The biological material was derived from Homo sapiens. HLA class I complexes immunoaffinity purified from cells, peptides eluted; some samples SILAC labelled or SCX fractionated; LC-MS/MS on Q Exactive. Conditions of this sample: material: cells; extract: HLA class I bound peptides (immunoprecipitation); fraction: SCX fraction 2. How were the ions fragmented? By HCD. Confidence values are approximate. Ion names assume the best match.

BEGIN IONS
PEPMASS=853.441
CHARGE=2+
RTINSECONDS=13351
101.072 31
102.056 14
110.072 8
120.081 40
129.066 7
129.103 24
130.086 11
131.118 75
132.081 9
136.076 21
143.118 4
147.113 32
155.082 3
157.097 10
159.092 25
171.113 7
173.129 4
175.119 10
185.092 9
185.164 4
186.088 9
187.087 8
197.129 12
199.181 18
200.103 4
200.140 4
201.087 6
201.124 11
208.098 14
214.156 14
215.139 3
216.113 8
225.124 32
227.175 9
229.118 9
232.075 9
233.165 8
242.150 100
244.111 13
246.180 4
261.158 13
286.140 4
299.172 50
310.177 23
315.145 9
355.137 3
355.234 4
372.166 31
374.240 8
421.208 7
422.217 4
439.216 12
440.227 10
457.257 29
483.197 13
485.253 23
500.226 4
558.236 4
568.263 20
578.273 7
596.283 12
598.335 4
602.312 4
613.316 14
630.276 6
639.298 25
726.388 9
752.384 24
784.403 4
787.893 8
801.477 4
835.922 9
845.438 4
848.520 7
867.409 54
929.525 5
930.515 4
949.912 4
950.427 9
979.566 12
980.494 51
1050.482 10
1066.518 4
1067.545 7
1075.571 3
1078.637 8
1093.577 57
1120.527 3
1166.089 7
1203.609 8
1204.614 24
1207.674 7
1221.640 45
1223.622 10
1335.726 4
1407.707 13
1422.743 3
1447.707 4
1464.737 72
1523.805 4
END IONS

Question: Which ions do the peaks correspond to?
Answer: 147.113 y1 | 310.177 y2 | 439.216 y3 | 568.263 y4 | 639.298 y5 | 752.384 y6 | 867.409 y7 | 980.494 y8 | 1093.577 y9 | 1221.640 y10 | 1407.707 y11 | 1464.737 y12 | 242.150 b2 | 299.172 b3 | 485.253 b4 | 613.316 b5 | 726.388 b6 | 129.103 y1-H2O | 130.086 y1-NH3 | 421.208 y3-H2O | 1075.571 y9-H2O | 1204.614 y10-NH3 | 602.312 y10-H2O(2+) | 1447.707 y12-NH3 | 787.893 y13-H2O(2+) | 225.124 b2-NH3 | 596.283 b5-NH3 | 214.156 a2 | 457.257 a4 | 186.088 QG internal | 199.181 LI-CO internal | 201.087 AE internal | 201.124 ID-CO internal | 227.175 LI internal | 229.118 ID internal | 315.145 WQ internal | 355.234 QLI internal | 372.166 QGW internal | 500.226 QGWQ internal | 101.072 imm(Q) | 102.056 imm(E) | 136.076 imm(Y) | 159.092 imm(W)

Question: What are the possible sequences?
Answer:
1) LQGWQLIDLAEEYK (0.99)

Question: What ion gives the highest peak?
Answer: The peak at m/z 242.150 is b2: the first 2 residues (LQ), charge 1+.

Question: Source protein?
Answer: Phosphatidylinositol-3,5-bisphosphate 3-phosphatase MTMR6 (MTMR6, Q9Y217), residues 122 to 135.

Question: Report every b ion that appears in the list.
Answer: b2, b3, b4, b5 and b6.